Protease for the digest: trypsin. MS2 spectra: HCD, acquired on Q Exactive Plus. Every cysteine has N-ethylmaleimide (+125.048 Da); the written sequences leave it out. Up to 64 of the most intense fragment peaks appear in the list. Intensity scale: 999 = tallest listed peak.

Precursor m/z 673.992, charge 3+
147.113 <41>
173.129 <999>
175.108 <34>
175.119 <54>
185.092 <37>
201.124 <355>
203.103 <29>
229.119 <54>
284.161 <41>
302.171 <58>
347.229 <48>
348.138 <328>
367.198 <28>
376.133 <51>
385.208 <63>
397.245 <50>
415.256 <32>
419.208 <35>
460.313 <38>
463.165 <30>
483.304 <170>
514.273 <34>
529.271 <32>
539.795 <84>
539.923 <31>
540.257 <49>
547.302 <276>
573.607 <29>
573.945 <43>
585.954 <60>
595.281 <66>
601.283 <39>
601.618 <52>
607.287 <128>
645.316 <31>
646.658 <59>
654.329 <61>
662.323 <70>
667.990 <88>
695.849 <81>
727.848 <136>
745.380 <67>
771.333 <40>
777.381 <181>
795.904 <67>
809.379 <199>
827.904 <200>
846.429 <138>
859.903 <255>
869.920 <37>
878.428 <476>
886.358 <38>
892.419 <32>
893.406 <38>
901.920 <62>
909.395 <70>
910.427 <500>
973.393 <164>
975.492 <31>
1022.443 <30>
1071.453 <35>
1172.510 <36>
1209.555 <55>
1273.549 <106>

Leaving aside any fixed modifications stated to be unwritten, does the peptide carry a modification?
Reportable modification: yes; oxidation on M6 and oxidation on M15.

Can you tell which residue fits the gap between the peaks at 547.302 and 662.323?
Spacing 115.021 -> aspartate (D), residue mass 115.027.

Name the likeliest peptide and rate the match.
SLTTYM(ox)NDRIFDKPM(ox)R, 0.99

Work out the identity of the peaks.
a2 (173.129), y14++ (910.427), y14-CH4SO++ (878.428), b2 (201.124), y4 (547.302), y13++ (859.903), y13-CH4SO++ (827.904), y12++ (809.379), y12-CH4SO++ (777.381), y4-CH4SO (483.304), y11++ (727.848), y14+++ (607.287), prec-H2O+++ (667.990), y8++ (539.795), y11-CH4SO++ (695.849), y5 (662.323), b4-H2O (385.208), y14-NH3++ (901.920), y10++ (654.329), b3 (302.171), y1 (175.119), y13+++ 13C (573.945), b3-H2O (284.161), internal-TT-H2O (185.092), y3 (419.208), internal-TT-CO (175.108), y13+++ (573.607), internal-TT (203.103)
Likely also present: CFSDGM(ox)YDAAK, charge 2, m/z 674.76; its peaks: y1 (147.113), b2 (376.133), b3 (463.165), y7 (771.333), y8 (886.358), y9 (973.393)